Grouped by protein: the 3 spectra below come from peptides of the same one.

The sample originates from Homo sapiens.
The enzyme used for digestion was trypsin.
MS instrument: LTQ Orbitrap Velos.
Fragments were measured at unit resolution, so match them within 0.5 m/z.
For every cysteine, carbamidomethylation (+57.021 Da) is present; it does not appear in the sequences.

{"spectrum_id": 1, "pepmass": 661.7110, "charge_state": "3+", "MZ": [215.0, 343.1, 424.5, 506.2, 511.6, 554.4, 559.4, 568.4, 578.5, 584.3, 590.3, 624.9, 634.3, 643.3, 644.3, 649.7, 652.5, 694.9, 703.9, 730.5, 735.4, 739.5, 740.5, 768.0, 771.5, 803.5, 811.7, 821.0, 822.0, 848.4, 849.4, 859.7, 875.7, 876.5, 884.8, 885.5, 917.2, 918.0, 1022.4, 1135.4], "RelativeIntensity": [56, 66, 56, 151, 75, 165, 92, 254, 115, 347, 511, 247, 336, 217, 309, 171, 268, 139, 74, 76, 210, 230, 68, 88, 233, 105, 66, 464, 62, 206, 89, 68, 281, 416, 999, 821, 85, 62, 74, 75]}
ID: TIQVENSHLILTGAGALNK(+4.03) (prob. 99%)
Fragment matches: {"215.0": "b2", "343.1": "b3", "424.5": "y9^2", "506.2": "y5", "511.6": "b9^2", "559.4": "b10-H2O^2 or y6-H2O", "568.4": "b10^2", "590.3": "y17^3", "624.9": "b11^2", "634.3": "y7", "649.7": "y13^2", "694.9": "b13-H2O^2", "703.9": "b13^2", "730.5": "b14-H2O^2", "735.4": "y8", "739.5": "b14^2", "768.0": "b15^2", "771.5": "y15^2", "803.5": "b16^2", "821.0": "y16^2", "848.4": "y9", "849.4": "y9 M+1", "859.7": "b17^2", "884.8": "y17^2", "917.2": "b18^2", "1022.4": "b9", "1135.4": "b10"}

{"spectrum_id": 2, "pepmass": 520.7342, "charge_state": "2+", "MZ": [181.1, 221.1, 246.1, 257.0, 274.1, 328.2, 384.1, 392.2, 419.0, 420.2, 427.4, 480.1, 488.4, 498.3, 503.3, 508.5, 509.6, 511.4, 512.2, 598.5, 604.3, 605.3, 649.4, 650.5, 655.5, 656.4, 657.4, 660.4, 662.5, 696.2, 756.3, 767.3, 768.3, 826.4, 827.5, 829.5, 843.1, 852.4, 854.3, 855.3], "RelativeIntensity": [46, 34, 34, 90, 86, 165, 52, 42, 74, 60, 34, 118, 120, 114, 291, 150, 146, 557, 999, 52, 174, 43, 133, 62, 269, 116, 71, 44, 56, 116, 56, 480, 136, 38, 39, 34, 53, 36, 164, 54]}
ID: WSYEM(+15.99)FR(+6.02) (prob. 99%)
Fragment matches: {"181.1": "y1", "246.1": "a2", "257.0": "b2-NH3", "274.1": "b2", "328.2": "y2", "384.1": "y5^2", "511.4": "precursor-H2O^2", "604.3": "y4", "605.3": "y4 M+1", "767.3": "y5", "768.3": "y5 M+1", "854.3": "y6", "855.3": "y6 M+1"}

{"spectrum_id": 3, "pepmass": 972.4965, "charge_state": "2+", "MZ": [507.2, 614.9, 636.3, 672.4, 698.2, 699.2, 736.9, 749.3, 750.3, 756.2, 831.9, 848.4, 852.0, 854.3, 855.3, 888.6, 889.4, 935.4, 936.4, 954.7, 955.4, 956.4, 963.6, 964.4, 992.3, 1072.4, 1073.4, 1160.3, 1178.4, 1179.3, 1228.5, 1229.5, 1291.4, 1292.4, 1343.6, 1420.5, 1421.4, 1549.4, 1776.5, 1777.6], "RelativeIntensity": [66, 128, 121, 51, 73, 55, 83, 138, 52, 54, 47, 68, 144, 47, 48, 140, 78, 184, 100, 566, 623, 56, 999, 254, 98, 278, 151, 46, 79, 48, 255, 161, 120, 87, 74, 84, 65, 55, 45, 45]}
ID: QLTEEDGVHSVIEENIK(+4.03) (prob. 99%)
Fragment matches: {"507.2": "y4", "614.9": "y11^2", "636.3": "y5", "672.4": "y12^2", "698.2": "b6-H2O", "736.9": "y13^2", "749.3": "y6", "750.3": "y6 M+1", "756.2": "b7-NH3", "848.4": "y7", "852.0": "y15^2", "854.3": "b8-H2O", "855.3": "b8-NH3", "935.4": "y8", "936.4": "y8 M+1", "963.6": "precursor-H2O^2", "964.4": "precursor-NH3^2", "992.3": "b9-NH3", "1072.4": "y9", "1073.4": "y9 M+1", "1178.4": "b11-NH3", "1179.3": "b11-NH3 M+1", "1228.5": "y11", "1229.5": "y11 M+1", "1291.4": "b12-NH3", "1292.4": "b12-NH3 M+1", "1343.6": "y12", "1420.5": "b13-NH3", "1421.4": "b13-NH3 M+1"}

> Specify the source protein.
Acetyl-CoA carboxylase 1 (ACACA, Q13085).